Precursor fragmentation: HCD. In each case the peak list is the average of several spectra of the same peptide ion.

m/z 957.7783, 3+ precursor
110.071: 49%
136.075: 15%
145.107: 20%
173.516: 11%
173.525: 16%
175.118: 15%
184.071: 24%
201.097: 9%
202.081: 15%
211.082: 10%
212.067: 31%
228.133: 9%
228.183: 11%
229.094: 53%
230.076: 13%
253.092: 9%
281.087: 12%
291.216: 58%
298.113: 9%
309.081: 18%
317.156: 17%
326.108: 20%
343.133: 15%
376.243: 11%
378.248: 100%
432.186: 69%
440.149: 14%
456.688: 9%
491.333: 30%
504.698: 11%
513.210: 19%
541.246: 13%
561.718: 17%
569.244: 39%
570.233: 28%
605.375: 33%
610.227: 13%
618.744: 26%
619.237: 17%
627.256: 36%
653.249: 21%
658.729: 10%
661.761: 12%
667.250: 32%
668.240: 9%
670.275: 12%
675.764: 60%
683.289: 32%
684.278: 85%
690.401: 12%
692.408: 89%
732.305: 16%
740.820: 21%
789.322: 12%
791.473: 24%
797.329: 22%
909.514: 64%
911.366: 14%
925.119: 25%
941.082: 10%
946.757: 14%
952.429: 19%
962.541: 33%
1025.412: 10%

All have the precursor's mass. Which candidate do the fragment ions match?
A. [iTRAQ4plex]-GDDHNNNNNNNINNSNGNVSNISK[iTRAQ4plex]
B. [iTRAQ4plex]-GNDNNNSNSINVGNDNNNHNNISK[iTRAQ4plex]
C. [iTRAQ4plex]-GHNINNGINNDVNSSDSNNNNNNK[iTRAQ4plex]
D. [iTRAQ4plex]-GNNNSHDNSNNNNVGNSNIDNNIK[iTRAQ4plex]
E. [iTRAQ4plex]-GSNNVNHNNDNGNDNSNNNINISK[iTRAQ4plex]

The answer is A. Matched b and y ions per candidate: 19 for A, 4 for B, 1 for C, 1 for D and 4 for E.

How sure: high, 99%
Marked peaks: 110.071 imm. H; 145.107 intact tag; 184.071 int(NS-H2O); 201.097 int(NN-CO); 202.081 int(NS); 228.133 int(NI); 229.094 int(NN); 253.092 int(DH); 291.216 y1; 317.156 b2; 343.133 int(NNN); 378.248 y2; 432.186 b3; 491.333 y3; 504.698 b8-NH3++; 513.210 b8++; 541.246 a4; 561.718 b9-NH3++; 569.244 b4; 570.233 b9++; 605.375 y4; 618.744 b10-NH3++; 619.237 b10-NH3++ 13C; 627.256 b10++; 675.764 b11-NH3++; 683.289 b5; 684.278 b11++; 692.408 y5; 732.305 b12-NH3++; 740.820 b12++; 789.322 b13-NH3++; 791.473 y6; 797.329 b6; 911.366 b7; 962.541 y8; 1025.412 b8